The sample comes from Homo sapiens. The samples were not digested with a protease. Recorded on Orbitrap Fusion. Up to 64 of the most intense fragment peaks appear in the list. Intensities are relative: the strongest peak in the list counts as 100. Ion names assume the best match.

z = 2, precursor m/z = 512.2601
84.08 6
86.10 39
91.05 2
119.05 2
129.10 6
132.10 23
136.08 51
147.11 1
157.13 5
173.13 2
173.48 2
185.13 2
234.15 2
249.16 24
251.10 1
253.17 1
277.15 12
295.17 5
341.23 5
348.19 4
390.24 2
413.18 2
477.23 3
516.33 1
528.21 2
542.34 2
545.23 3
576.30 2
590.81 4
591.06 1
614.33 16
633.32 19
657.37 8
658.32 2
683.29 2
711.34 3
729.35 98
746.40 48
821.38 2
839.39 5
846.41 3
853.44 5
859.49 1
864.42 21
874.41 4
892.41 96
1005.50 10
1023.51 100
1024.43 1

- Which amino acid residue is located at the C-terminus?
  It is leucine or isoleucine (L/I).

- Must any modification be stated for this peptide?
  None to report.

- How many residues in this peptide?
  Its length is 9 residues.

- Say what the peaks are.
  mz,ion
132.10,y1 +I
295.17,y2 +Y
683.29,y6
839.39,y7 +R
185.13,b2 +AL
341.23,b3 +R
614.33,b6 +TGD
729.35,b7 +D
892.41,b8 +Y
277.15,y2-H2O
821.38,y7-H2O
711.34,b7-H2O
874.41,b8-H2O
157.13,a2
864.42,a8
1023.51,parent
86.10,L/I immonium
136.08,Y immonium

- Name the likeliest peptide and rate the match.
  {"ALRTGDDYI": "99%"}

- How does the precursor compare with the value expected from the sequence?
  The expected m/z is 512.2589, making the error +2.3 ppm.

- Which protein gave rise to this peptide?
  Transcription elongation factor A protein 1 (TCEA1, P23193), residues 151 to 159.